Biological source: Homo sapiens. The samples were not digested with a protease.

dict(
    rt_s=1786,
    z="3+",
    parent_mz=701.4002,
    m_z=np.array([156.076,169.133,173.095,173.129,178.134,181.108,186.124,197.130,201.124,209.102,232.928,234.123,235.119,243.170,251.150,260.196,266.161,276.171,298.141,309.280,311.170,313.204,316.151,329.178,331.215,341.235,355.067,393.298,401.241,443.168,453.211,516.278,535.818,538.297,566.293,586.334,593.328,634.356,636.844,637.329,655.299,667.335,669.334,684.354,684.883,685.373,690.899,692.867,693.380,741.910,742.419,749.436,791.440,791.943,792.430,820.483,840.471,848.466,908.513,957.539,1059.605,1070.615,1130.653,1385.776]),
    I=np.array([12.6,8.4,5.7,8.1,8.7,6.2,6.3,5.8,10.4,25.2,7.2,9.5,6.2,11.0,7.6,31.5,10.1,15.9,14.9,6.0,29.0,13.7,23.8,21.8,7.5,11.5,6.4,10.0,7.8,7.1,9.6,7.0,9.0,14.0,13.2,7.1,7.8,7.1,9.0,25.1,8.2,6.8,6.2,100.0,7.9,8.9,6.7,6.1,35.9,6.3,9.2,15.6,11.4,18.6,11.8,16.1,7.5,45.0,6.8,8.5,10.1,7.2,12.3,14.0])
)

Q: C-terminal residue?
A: Leucine or isoleucine (L/I).

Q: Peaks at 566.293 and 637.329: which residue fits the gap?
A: The separation is 71.036, consistent with alanine (A) at residue mass 71.037.

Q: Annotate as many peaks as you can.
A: a2+ 173.129 | b2+ 201.124 | y2-NH3+ 243.170 | y2+ 260.196 | b3-H2O+ 298.141 | int(PVN) 311.170 | b3+ 316.151 | int(SDLH) 453.211 | a5+ 538.297 | b5+ 566.293 | b10++ 586.334 | b6+ 637.329 | b12-NH3++ 684.883 | b12++ 693.380 | b13++ 741.910 | b14++ 791.440 | b14++ isotope 791.943 | b15++ 848.466 | y9-NH3+ 1070.615 | b12+ 1385.776

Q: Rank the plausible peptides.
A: LSDLHAHKLRVDPVNFKL
Match confidence: near certain

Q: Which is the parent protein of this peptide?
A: Hemoglobin subunit alpha (HBA1, P69905), residues 84 to 101; the same sequence is also encoded elsewhere (other genes: 1).